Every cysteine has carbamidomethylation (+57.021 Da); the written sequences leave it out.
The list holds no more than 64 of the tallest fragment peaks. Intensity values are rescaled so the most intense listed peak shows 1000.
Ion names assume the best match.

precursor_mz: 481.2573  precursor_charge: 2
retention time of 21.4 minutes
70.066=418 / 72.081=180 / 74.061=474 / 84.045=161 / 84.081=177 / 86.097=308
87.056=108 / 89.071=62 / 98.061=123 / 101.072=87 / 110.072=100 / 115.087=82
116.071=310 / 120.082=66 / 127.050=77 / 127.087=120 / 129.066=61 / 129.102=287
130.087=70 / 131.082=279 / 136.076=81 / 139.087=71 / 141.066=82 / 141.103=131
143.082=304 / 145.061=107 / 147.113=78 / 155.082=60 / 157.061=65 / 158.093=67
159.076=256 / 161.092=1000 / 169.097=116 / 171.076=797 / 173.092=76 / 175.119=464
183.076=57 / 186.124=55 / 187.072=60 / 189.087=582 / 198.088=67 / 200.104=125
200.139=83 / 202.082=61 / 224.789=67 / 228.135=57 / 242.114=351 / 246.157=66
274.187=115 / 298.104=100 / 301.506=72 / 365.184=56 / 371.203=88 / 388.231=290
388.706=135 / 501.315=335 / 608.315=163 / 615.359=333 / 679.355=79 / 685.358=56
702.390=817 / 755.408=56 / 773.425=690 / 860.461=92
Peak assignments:
175.119  y1 +R
274.187  y2 +V
388.231  y3 +N
501.315  y4 +L
615.359  y5 +N
702.390  y6 +S
773.425  y7 +A
860.461  y8 +S
189.087  b2 +TS
158.093  y1-NH3
371.203  y3-NH3
685.358  y6-NH3
171.076  b2-H2O
242.114  b3-H2O
74.061  a1
161.092  a2
131.082  internal SA-CO
141.066  internal SA-H2O
159.076  internal SA
200.139  internal NL-CO
202.082  internal SN
228.135  internal NL
72.081  V immonium
86.097  L/I immonium
87.056  N immonium
Assignment: TSASNLNVR (0.99)
PTMs: none
Elemental formula: C38H68N14O15
Calculated mass: 960.4989 Da
Precursor error: +1.2 ppm
Intensity explained: 64%
Backbone bonds with an ion: 8 of 8
Residues whose order the peaks leave open: none

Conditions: Source species: Streptomyces peucetius subsp. caesius. Digestion of the proteins employed trypsin. These are HCD spectra acquired on Q Exactive HF.